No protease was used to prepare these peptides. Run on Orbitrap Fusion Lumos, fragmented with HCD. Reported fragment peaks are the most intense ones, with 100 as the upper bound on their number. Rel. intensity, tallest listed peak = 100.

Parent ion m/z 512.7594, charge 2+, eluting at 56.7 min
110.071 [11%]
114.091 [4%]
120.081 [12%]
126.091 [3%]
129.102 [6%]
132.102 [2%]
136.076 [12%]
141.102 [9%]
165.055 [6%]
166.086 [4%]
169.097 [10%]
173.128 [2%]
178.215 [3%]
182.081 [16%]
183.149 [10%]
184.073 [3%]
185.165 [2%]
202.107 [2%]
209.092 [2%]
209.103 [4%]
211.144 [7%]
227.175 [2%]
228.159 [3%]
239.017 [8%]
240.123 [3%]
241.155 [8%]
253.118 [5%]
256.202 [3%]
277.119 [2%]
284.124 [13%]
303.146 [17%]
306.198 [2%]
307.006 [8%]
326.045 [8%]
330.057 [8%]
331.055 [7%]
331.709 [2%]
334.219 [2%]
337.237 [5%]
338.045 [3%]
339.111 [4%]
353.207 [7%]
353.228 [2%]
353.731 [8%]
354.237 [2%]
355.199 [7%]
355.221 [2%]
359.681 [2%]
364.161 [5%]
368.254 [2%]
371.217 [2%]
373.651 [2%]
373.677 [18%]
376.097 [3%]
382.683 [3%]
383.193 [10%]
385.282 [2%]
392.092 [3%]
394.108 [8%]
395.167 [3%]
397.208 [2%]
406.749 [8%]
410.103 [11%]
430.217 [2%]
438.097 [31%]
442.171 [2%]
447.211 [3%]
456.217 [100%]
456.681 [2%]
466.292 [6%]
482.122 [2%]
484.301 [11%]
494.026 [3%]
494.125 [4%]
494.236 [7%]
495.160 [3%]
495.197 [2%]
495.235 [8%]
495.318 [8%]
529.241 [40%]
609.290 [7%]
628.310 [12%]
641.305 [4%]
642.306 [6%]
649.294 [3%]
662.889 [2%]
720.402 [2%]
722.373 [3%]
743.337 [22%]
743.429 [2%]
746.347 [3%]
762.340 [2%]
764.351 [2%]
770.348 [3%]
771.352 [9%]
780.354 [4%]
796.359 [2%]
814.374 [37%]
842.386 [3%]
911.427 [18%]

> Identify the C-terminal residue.
Phenylalanine, written F.

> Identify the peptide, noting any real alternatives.
IPADVPEHF (99%)

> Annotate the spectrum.
110.07: imm. H, 120.08: imm. F, 141.10: internal PA-CO, 166.09: y(1)+, 169.10: internal PA, 183.15: a(2)+, 211.14: b(2)+, 284.12: internal PAD, 303.15: y(2)+, 364.16: internal PEH, 383.19: internal PADV, 397.21: b(4)+, 430.22: b(8)++, 447.21: y(8)-H2O++, 456.22: y(8)++, 529.24: y(4)+, 609.29: internal PADVPE, 628.31: y(5)+, 722.37: b(7)+, 743.34: y(6)+, 796.36: y(7)-H2O+, 814.37: y(7)+, 911.43: y(8)+
Probable co-eluting peptide: HAADVFEAY, 2+, precursor 511.73. Ions: 182.08: y(1)+, 209.10: b(2)+, 253.12: y(2)+, 395.17: b(4)+, 494.24: b(5)+, 641.31: b(6)+, 770.35: b(7)+